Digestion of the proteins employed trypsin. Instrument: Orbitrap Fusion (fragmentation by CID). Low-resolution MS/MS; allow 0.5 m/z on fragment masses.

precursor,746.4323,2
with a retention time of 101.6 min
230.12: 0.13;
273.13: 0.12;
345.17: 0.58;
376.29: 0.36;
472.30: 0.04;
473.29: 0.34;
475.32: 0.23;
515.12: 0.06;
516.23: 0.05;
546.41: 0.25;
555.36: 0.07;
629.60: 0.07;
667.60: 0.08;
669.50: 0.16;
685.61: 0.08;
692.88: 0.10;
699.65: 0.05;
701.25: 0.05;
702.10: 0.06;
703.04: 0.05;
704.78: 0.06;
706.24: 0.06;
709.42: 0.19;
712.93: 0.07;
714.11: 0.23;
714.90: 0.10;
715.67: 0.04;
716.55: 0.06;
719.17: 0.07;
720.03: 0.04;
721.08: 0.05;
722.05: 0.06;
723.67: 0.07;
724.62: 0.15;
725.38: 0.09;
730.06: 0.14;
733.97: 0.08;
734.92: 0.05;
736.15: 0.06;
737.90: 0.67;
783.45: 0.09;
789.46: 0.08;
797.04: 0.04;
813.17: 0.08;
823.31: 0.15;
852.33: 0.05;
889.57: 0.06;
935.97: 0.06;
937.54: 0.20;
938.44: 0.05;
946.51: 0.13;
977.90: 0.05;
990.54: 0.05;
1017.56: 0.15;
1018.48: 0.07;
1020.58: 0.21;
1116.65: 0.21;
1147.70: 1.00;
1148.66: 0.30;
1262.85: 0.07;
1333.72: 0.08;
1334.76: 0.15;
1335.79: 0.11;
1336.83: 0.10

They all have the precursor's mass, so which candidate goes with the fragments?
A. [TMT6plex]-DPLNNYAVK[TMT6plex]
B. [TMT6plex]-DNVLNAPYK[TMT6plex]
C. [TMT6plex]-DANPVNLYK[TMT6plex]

(A)

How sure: confident
Peak annotations:
b1	345.17
y1	376.29
y2	475.32
y3	546.41
b3	555.36
b4	669.50
y4	709.42
parent-H2O++	737.90
b5	783.45
y6	937.54
y6 isotope	938.44
b6	946.51
b7	1017.56
b7 isotope	1018.48
b8	1116.65
y8	1147.70
y8 isotope	1148.66